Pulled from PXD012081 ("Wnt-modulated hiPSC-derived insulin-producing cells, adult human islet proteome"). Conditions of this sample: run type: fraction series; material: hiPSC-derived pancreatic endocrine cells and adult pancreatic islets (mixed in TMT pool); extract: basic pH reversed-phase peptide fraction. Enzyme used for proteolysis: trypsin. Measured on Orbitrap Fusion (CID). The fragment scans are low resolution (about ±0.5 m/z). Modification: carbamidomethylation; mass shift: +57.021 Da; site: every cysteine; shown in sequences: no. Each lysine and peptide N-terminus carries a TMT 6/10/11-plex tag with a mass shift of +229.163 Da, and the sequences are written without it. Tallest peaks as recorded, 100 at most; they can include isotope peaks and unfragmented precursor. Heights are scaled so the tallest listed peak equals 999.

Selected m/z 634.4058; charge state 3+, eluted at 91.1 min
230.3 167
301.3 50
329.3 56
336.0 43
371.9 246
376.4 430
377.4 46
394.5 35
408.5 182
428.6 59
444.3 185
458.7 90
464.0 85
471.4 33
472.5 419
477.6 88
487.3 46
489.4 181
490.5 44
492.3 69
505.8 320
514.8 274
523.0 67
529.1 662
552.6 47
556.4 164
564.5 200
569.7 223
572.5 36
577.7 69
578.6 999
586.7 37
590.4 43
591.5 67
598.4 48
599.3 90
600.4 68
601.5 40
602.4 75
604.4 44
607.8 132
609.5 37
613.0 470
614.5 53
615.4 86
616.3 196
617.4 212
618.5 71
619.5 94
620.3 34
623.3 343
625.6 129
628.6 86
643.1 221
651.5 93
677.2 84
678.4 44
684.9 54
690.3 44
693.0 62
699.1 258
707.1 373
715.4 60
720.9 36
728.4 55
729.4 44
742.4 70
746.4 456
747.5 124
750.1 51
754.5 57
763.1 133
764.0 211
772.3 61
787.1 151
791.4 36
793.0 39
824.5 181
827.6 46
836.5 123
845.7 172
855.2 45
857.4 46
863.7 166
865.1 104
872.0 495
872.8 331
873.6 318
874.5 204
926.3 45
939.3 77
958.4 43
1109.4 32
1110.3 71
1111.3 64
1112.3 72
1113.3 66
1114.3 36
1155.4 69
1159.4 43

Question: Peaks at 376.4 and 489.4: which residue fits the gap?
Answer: The peaks are 113.0 apart, matching leucine or isoleucine (L/I) with residue mass 113.1.

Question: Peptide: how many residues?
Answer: Number of residues: 10.

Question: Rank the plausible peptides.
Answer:
1) VKEQLVEQLK: very strong

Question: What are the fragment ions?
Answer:
- 376.4: y1
- 489.4: y2
- 617.4: y3
- 746.4: y4
- 845.7: y5
- 787.1: y9^2
- 329.3: b1
- 408.5: b3^2
- 472.5: b4^2
- 529.1: b5^2
- 578.6: b6^2
- 643.1: b7^2
- 707.1: b8^2
- 301.3: a1
- 599.3: y3-H2O or y8-H2O^2
- 628.6: precursor-H2O^3
- 377.4: y1 13C
- 490.5: y2 13C
- 618.5: y3 13C
- 747.5: y4 13C

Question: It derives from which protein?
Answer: RUN domain-containing protein 1 (RUNDC1, Q96C34), residues 262 to 271.